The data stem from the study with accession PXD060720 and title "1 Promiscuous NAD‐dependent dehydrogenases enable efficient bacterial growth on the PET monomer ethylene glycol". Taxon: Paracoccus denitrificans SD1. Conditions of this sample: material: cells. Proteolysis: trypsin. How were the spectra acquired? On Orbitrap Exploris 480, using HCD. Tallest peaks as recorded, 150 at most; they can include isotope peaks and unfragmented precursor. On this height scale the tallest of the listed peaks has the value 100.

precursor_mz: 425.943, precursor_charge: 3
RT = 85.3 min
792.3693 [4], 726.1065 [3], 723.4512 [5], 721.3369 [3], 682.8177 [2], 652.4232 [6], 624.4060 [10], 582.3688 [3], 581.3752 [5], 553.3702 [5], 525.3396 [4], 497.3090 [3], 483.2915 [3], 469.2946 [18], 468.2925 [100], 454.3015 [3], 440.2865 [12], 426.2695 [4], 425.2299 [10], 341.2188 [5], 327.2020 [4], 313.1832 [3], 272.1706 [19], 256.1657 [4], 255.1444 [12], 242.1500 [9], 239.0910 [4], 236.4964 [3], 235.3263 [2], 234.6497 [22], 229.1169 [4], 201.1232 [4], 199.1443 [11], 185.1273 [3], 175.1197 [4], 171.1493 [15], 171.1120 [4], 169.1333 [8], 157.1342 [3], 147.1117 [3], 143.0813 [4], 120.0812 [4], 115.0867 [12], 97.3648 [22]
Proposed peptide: VVVAALAALPVPR [0.99]
Modifications: none; Chemical formula: C60H106N16O14; Matched intensity: 73%; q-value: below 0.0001; Protein match: Thiamine pyrophosphate enzyme TPP binding domain protein (Pden_0633, A1AZQ1); Position in protein: 320-332; Organism: Paracoccus denitrificans; Neutral mass: 1274.807 Da
Peak identities:
- internal-AA-CO, 115.0867
- internal-AA, 143.0813
- internal-AL-CO, 157.1342
- internal-VA, 171.1120
- a2, 171.1493
- y1, 175.1197
- internal-AL, 185.1273
- b2, 199.1443
- y4²⁺, 234.6497
- internal-VAA, 242.1500
- y2-NH3, 255.1444
- internal-AAL, 256.1657
- y2, 272.1706
- internal-AALA, 327.2020
- internal-VVAA, 341.2188
- b5, 440.2865
- y4, 468.2925
- y4 13C, 469.2946
- b6, 553.3702
- y5, 581.3752
- b7, 624.4060
- y7, 723.4512